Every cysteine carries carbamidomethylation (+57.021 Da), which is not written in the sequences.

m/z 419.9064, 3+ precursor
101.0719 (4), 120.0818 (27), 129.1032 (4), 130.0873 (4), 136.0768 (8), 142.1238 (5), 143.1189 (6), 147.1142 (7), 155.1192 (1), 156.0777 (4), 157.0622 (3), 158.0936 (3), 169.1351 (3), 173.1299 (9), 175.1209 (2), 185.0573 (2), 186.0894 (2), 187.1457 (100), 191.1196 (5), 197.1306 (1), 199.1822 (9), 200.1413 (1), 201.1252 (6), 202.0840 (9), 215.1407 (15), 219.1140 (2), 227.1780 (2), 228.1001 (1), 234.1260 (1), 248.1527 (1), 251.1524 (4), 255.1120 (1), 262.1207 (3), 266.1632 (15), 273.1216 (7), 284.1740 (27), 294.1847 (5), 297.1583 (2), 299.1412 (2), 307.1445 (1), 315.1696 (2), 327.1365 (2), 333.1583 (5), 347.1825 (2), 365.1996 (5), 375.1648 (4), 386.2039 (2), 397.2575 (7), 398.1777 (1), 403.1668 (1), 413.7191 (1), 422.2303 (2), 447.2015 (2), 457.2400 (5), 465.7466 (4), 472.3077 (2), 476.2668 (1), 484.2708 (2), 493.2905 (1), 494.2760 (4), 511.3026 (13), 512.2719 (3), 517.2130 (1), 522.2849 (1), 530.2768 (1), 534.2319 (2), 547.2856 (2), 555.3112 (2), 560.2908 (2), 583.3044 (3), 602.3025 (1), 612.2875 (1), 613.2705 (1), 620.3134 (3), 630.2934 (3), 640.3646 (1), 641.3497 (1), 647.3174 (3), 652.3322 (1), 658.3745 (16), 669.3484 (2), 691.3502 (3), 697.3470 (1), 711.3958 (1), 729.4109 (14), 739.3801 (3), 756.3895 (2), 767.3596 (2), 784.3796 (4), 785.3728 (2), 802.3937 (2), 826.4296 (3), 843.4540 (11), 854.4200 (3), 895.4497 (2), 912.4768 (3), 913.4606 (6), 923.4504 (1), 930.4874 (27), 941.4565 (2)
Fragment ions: imm F = 120.0818; y1-H2O = 129.1032; y1-NH3 = 130.0873; y1 = 147.1142; int NA-CO = 158.0936; int IS-CO = 173.1299; int NA = 186.0894; a2 = 187.1457; int AF-CO = 191.1196; b2-H2O = 197.1306; int LI-CO = 199.1822; int IS = 201.1252; int SN = 202.0840; b2 = 215.1407; int AF = 219.1140; int LI = 227.1780; int FN-CO = 234.1260; int IH = 251.1524; int SNA-H2O = 255.1120; int FN = 262.1207; y2-H2O = 266.1632; int SNA = 273.1216; y2 = 284.1740; int ISN-H2O = 297.1583; int ISN = 315.1696; int NAF = 333.1583; int ISNA = 386.2039; y3 = 397.2575; y7-NH3(2+) = 413.7191; y7(2+) = 422.2303; int NAFN = 447.2015; y8(2+) = 465.7466; y4-H2O = 493.2905; y4-NH3 = 494.2760; y4 = 511.3026; b5-NH3 = 512.2719; y9(2+) = 522.2849; y5-NH3 = 641.3497; y5 = 658.3745; y6 = 729.4109; y7-NH3 = 826.4296; y7 = 843.4540; y8-H2O = 912.4768; y8-NH3 = 913.4606; y8 = 930.4874
Leading candidate: TLISNAFNIHK
Estimated confidence: confident
Elemental formula: C57H92N16O16
Theoretical neutral mass: 1256.6877 Da
Backbone bonds with an ion: 9 of 10
Measured neutral mass: 1256.697 Da

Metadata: Cleavage enzyme: trypsin. Instrument = Orbitrap Fusion Lumos; fragmentation = HCD.